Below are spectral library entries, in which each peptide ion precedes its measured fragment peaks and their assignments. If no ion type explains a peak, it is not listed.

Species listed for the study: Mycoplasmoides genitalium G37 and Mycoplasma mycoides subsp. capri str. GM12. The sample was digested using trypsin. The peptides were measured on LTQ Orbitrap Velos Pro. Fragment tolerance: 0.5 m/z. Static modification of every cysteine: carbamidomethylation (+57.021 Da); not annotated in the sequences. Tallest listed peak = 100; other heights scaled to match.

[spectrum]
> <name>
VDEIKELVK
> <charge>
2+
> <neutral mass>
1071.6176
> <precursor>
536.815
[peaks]
344.3 / 14 = b3
429.9 / 88 = y7²⁺
457.3 / 15 = b4
528.1 / 100 = parent-H2O²⁺
616.5 / 52 = y5
617.6 / 15 = y5+i
714.6 / 19 = b6
729.6 / 55 = y6
730.7 / 23 = y6+i
827.6 / 23 = b7
858.7 / 41 = y7
859.8 / 18 = y7+i
926.8 / 69 = b8
927.8 / 29 = b8+i
973.7 / 21 = y8
ID confidence: firm, 99%

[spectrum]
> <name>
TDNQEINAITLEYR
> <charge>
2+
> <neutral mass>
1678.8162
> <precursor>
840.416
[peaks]
580.4 / 25 = y4
588.3 / 12 = b5
681.6 / 100 = y5
682.6 / 29 = y5+i
684.5 / 10 = b6-NH3
701.4 / 20 = b6
732.7 / 15 = y12²⁺
794.7 / 26 = y6
795.6 / 12 = y6+i
798.4 / 12 = b7-NH3
815.5 / 16 = b7
865.6 / 22 = y7
866.7 / 10 = y7+i
869.6 / 10 = b8-NH3
886.6 / 23 = b8
979.7 / 75 = y8
980.7 / 31 = y8+i
982.7 / 26 = b9-NH3
999.8 / 34 = b9
1000.7 / 13 = b9+i
1082.8 / 8 = b10-H2O
1092.8 / 48 = y9
1093.8 / 19 = y9+i
1100.7 / 15 = b10
1195.9 / 11 = b11-H2O
1213.9 / 14 = b11
1221.9 / 22 = y10
1223.0 / 14 = y10+i
ID confidence: firm, 99%

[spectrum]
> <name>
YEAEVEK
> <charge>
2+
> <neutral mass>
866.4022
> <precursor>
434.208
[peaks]
265.1 / 21 = a2
293.1 / 34 = b2
375.3 / 3 = y3
425.5 / 34 = parent-H2O²⁺
504.4 / 3 = y4
575.4 / 100 = y5
576.4 / 26 = y5+i
704.5 / 12 = y6
705.4 / 4 = y6+i
721.4 / 5 = b6
ID confidence: firm, 98%

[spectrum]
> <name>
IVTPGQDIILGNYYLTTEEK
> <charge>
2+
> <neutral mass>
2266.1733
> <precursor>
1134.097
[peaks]
607.4 / 3 = y5
720.6 / 2 = y6
883.6 / 6 = y7
919.7 / 3 = b9-H2O
937.8 / 4 = b9
977.9 / 100 = y17²⁺
1028.4 / 53 = y18²⁺
1032.8 / 2 = b10-H2O
1046.7 / 4 = y8
1050.8 / 10 = b10
1160.8 / 4 = y9
1217.8 / 26 = y10
1218.7 / 17 = y10+i
1330.8 / 12 = y11
1331.8 / 12 = y11+i
1444.0 / 6 = y12
1557.0 / 3 = y13
1558.1 / 3 = y13+i
1661.2 / 5 = b15
1672.1 / 2 = y14
ID confidence: firm, 99%